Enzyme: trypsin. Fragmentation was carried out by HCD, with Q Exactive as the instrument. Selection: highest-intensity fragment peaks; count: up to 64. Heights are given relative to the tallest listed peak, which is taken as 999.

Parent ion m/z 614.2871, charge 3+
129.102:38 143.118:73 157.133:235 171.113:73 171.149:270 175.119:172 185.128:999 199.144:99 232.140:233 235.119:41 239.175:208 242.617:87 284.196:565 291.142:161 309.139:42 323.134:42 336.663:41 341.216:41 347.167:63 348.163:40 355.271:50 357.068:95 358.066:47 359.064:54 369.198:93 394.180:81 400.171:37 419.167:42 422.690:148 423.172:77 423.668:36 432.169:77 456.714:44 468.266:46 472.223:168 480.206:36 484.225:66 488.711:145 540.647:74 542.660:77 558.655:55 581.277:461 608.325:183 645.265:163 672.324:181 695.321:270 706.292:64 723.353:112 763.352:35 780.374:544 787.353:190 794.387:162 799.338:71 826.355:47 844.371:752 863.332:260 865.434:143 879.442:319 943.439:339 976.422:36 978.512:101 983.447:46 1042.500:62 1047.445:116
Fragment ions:
| m/z | ion |
|---|---|
| 175.119 | y1 +R |
| 232.140 | y2 +G |
| 347.167 | y3 +D |
| 484.225 | y4 +H |
| 242.617 | y4^2 |
| 581.277 | y5 +P |
| 291.142 | y5^2 |
| 695.321 | y6 +N |
| 348.163 | y6^2 |
| 794.387 | y7 +V |
| 865.434 | y8 +A |
| 978.512 | y9 +I |
| 419.167 | b3 +M[+15.9949]DR |
| 645.265 | b5 +PE |
| 323.134 | b5^2 |
| 863.332 | b6 +W[+31.9898] |
| 432.169 | b6^2 |
| 976.422 | b7 +I |
| 488.711 | b7^2 |
| 1047.445 | b8 +A |
| 799.338 | b6-CH4SO |
| 284.196 | int. IAV |
Ranked matches: {"M[+15.9949]DRPEW[+31.9898]IAVNPHDGR": "90%"}
Calculated mass: 1839.8322 Da
Intensity explained: 36%
Cleavages seen: 11 of 14
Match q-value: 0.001
Precursor neutral mass: 1839.839 Da
Order not fixed by the main ion series: M1-R3, P4-E5